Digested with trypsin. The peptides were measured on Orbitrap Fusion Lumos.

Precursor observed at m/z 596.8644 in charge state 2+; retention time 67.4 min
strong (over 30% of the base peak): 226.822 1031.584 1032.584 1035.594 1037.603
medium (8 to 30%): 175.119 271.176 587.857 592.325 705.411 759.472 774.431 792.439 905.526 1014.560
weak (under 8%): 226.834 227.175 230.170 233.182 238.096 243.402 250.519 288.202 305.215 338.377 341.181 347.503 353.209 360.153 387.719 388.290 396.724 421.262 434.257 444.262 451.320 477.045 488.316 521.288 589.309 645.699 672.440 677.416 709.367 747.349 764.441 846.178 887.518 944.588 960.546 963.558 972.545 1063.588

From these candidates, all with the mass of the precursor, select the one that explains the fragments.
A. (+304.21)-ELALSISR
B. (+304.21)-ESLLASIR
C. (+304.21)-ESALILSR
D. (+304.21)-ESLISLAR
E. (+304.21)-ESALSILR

Answer: E
Series b and y, matched ions: 3 for A, 7 for B, 8 for C, 5 for D and 11 for E.

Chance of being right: 99%
Fragment ions: 792.44 b5, 759.47 y7, 175.12 y1, 774.43 b5-18, 592.33 b3, 705.41 b4, 905.53 b6, 271.18 y2-17, 587.86 p-18(2+), 434.26 b1, 887.52 b6-18, 288.20 y2, 305.22 whole tag, 521.29 b2, 672.44 y6, 764.44 a5, 488.32 y4, 677.42 a4